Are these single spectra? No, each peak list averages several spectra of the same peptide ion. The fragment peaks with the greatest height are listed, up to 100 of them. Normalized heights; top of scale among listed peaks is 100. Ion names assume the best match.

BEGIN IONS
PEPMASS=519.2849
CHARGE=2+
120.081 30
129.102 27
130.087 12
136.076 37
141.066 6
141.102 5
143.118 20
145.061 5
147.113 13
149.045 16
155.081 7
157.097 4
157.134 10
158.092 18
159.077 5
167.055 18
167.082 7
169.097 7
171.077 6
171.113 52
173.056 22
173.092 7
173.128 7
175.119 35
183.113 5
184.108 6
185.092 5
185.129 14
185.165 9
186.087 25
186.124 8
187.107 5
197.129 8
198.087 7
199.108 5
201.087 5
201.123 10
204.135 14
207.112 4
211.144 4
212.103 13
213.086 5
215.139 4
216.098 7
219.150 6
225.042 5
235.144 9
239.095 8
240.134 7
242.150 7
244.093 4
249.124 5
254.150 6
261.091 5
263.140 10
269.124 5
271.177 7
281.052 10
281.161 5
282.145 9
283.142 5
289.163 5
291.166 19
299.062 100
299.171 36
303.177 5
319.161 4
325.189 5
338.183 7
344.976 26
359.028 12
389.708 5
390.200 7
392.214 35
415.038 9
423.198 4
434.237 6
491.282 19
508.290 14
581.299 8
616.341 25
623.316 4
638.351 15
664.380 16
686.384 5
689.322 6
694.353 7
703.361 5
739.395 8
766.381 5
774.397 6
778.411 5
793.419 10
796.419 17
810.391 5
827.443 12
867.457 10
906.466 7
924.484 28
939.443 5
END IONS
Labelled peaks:
120.081 → immonium F
129.102 → y1-H2O
130.087 → y1-NH3
143.118 → a2
147.113 → y1
171.113 → b2
186.087 → int. GAG
186.124 → y2-H2O
187.107 → y2-NH3
204.135 → y2
242.150 → b3
271.177 → a4
281.161 → b4-H2O
291.166 → y3
299.171 → b4
389.708 → y8-H2O++
390.200 → y8-NH3++
392.214 → y4
491.282 → y5
638.351 → y6
739.395 → y7
778.411 → y8-H2O
796.419 → y8
867.457 → y9
906.466 → y10-H2O
924.484 → y10
Possible sequences: {"LGAGTFVTSGK": 0.99}
Chemical formula: C46H76N12O15
Protein match: Uncharacterized protein YddH (yddH, P76121)
Species: Escherichia coli
Order not shown by the fragments: none

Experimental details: Taxonomy: Escherichia coli. Fragmentation method: HCD.